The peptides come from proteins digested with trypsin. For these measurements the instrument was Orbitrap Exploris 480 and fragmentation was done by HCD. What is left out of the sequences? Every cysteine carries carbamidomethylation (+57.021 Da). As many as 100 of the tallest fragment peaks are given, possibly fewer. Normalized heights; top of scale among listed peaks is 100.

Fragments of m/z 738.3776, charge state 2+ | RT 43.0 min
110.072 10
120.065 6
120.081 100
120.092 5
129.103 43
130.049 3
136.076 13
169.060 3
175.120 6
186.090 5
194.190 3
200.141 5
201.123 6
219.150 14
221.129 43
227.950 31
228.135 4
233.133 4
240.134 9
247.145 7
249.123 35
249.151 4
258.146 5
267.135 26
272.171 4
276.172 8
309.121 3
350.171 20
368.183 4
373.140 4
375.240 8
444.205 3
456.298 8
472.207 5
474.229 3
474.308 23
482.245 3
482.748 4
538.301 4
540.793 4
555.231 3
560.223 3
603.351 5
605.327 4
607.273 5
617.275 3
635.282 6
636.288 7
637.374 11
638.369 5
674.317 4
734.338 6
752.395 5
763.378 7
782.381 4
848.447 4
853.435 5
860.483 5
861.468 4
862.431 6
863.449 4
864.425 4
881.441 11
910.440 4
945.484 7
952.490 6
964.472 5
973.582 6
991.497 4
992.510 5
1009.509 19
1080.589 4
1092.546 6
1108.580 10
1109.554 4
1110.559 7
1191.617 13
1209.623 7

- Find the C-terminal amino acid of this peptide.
  Threonine, i.e. T.

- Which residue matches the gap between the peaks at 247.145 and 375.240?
  The step is 128.095; lysine (K) has residue mass 128.095 and matches it.

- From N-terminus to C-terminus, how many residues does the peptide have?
  The peptide has 13 residues.

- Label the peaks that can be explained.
  120.065 y1 | 120.081 imm. F | 136.076 imm. Y | 201.123 int(VT) | 219.150 a2 | 228.135 int(AGV) | 240.134 int(GVT-H2O) | 247.145 b2 | 249.123 y2-H2O | 258.146 int(GVT) | 267.135 y2 | 276.172 int(FK) | 350.171 y3-H2O | 368.183 y3 | 373.140 int(N(+0.98)EAG) | 375.240 b3 | 456.298 b4-H2O | 474.308 b4 | 538.301 int(FKVY) | 637.374 b5 | 752.395 b6 | 864.425 b7-NH3 | 881.441 b7 | 952.490 b8 | 991.497 b9-H2O | 1009.509 b9 | 1108.580 b10 | 1191.617 b11-H2O | 1209.623 b11

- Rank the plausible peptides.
  VFKVYN(+0.98)EAGVTFT - 98%

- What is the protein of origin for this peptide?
  Glutamate dehydrogenase 1, mitochondrial (Glud1, P26443, Mus musculus), residues 546 to 558; the same sequence is also encoded elsewhere (other genes: 2).

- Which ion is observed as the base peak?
  Peak m/z 120.081 -> imm. F: the immonium ion of phenylalanine.

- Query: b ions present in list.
  b2, b3, b4, b5, b6, b7, b8, b9, b10 and b11.